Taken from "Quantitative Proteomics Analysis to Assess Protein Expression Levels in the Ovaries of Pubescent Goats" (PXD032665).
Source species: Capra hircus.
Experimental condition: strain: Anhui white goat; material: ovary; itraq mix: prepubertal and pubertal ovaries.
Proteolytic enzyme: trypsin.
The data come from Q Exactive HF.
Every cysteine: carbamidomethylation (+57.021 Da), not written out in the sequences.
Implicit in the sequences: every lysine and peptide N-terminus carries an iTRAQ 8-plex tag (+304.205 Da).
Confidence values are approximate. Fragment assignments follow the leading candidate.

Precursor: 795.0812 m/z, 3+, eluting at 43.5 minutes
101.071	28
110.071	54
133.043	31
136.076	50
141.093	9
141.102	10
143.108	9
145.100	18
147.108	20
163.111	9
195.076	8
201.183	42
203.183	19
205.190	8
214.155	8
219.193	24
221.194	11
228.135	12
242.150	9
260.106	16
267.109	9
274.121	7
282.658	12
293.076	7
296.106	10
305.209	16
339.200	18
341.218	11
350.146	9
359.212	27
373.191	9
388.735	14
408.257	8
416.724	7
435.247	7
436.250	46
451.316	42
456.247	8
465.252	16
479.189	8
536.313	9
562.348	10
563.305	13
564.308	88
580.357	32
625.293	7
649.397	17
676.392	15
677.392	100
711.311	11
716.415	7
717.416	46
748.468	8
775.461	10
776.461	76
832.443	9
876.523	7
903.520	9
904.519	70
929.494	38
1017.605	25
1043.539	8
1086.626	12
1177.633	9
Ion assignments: 451.316 = y1, 580.357 = y2, 717.416 = y3, 359.212 = y3^2, 832.443 = y4, 416.724 = y4^2, 929.494 = y5, 465.252 = y5^2, 1043.539 = y6, 436.250 = b1, 564.308 = b2, 677.392 = b3, 776.461 = b4, 904.519 = b5, 1017.605 = b6, 1177.633 = b7, 562.348 = y2-18, 456.247 = y5-18^2, 408.257 = a1, 536.313 = a2, 649.397 = a3, 748.468 = a4, 876.523 = a5, 214.155 = internal-QL-28, 228.135 = internal-VQ, 242.150 = internal-QL, 267.109 = internal-HE, 274.121 = internal-LC, 341.218 = internal-QLV, 350.146 = internal-PDH, 479.189 = internal-PDHE, 101.071 = imm(Q), 110.071 = imm(H), 133.043 = imm(C(cam)), 136.076 = imm(Y), 305.209 = tag ion
Possible identities: {"MQLVQLCYNPDHEK": "very high"}
Modifications: only the fixed ones | Intensity explained: 73% | Cleavages seen: 13 of 13 | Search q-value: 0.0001